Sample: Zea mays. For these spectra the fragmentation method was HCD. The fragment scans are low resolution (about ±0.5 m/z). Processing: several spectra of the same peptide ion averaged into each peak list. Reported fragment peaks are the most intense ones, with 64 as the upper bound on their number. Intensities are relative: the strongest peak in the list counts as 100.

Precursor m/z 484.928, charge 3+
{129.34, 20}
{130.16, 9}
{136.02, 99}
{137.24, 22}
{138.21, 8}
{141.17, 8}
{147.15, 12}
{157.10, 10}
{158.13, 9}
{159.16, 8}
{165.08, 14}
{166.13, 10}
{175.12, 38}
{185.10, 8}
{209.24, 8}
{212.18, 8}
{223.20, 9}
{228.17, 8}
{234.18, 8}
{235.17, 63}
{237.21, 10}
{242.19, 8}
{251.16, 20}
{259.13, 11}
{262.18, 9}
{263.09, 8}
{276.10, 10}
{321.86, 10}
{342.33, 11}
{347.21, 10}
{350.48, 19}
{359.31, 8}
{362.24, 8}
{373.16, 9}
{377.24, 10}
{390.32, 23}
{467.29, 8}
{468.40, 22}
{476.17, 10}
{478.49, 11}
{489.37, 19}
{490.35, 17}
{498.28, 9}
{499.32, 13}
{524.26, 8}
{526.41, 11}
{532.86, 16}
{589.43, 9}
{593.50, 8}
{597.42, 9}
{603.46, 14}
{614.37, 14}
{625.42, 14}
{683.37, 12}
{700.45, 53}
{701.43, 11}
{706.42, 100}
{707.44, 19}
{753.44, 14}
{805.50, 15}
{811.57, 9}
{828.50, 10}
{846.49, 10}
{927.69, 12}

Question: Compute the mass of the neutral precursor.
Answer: 1451.762 Da, found by subtracting 1.00728 from the m/z and multiplying the difference by 3.

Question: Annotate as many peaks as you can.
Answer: y1 175.12, y2 262.18, y3 390.32, y4 489.37, y5 603.46, y6 700.45, y7 828.50, y10++ 589.43, b4 526.41, b5 625.42, b6 753.44, b6++ 377.24, a5 597.42, y6 M+1 701.43

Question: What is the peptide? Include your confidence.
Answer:
  FQLHVQPNVQSR: high, 99%

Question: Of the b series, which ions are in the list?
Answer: b4, b5 and b6.

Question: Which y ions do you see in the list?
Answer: y1, y2, y3, y4, y5, y6, y7 and y10.

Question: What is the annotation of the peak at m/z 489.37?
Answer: Peak m/z 489.37 -> y4: the last 4 residues (VQSR), charge 1+.